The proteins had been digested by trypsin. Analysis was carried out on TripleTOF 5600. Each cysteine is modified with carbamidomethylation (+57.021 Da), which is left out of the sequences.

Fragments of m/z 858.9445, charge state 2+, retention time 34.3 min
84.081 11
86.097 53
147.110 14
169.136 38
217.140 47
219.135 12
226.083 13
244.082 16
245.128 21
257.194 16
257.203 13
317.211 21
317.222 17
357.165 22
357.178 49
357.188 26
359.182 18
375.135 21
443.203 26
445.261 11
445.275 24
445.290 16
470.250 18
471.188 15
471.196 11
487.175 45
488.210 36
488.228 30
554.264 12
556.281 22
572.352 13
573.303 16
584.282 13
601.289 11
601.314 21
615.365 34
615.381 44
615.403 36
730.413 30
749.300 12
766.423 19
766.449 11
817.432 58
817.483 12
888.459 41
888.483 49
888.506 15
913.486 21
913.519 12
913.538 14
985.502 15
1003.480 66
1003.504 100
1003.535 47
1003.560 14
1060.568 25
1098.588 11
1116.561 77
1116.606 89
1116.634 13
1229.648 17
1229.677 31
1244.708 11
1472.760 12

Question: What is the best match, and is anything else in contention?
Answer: LMNELLDASN[Deamidated]GLGAAVK
ID confidence: 99%
Competing matches: none close

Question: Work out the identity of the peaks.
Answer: 147.110 (y1) | 317.222 (y3) | 445.275 (y5) | 615.381 (y7) | 730.413 (y8) | 817.432 (y9) | 888.483 (y10) | 1003.504 (y11) | 1116.606 (y12) | 1229.677 (y13) | 1472.760 (y15) | 245.128 (b2) | 488.210 (b4) | 357.188 (y8-17^2) | 985.502 (y11-18) | 1098.588 (y12-18) | 471.188 (b4-17) | 584.282 (b5-17) | 217.140 (a2) | 357.178 (internal NEL) | 375.135 (internal MNE) | 84.081 (immonium K-17) | 86.097 (immonium L/I)

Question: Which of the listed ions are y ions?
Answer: y1, y3, y5, y7, y8, y9, y10, y11, y12, y13 and y15.